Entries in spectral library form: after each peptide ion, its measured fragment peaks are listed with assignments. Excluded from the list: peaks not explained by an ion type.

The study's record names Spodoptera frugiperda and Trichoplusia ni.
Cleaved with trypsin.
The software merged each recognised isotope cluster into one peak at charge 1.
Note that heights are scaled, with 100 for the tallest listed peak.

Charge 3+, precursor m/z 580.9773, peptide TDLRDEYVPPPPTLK
129.102 ; intensité 26 (y1-H2O)
130.086 ; intensité 15 (y1-NH3)
136.076 ; intensité 44 (immonium Y)
147.113 ; intensité 25 (y1)
199.071 ; intensité 4 (b2-H2O)
217.082 ; intensité 8 (b2)
361.245 ; intensité 4 (y3)
409.245 ; intensité 5 (internal-PPTL)
458.298 ; intensité 13 (y4)
486.267 ; intensité 7 (b4)
514.262 ; intensité 15 (internal-LRDE)
537.339 ; intensité 7 (y5-H2O)
555.350 ; intensité 65 (y5)
601.293 ; intensité 5 (b5)
634.393 ; intensité 4 (y6-H2O)
652.403 ; intensité 81 (y6)
702.341 ; intensité 6 (a6)
730.335 ; intensité 42 (b6)
749.457 ; intensité 100 (y7)
865.404 ; intensité 32 (a7)
893.399 ; intensité 56 (b7)
964.473 ; intensité 23 (a8)
992.468 ; intensité 14 (b8)
ID confidence: very strong, 99%

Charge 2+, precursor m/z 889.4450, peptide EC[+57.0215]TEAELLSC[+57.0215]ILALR
302.134 ; intensité 16 (internal-TEA)
359.240 ; intensité 27 (y3)
373.117 ; intensité 25 (b3-H2O)
391.128 ; intensité 11 (b3)
431.177 ; intensité 5 (internal-TEAE)
462.164 ; intensité 5 (internal-C[+57.0215]TEA)
472.323 ; intensité 18 (y4)
502.159 ; intensité 17 (b4-H2O)
520.170 ; intensité 3 (b4)
573.197 ; intensité 12 (b5-H2O)
585.407 ; intensité 10 (y5)
591.207 ; intensité 6 (b5)
702.238 ; intensité 9 (b6-H2O)
720.247 ; intensité 4 (b6)
745.438 ; intensité 26 (y6)
832.470 ; intensité 100 (y7)
945.553 ; intensité 92 (y8)
1058.637 ; intensité 74 (y9)
1169.666 ; intensité 7 (y10-H2O)
1187.680 ; intensité 62 (y10)
1258.716 ; intensité 58 (y11)
1369.742 ; intensité 3 (y12-H2O)
1387.758 ; intensité 22 (y12)
1488.806 ; intensité 30 (y13)
ID confidence: very strong, 99%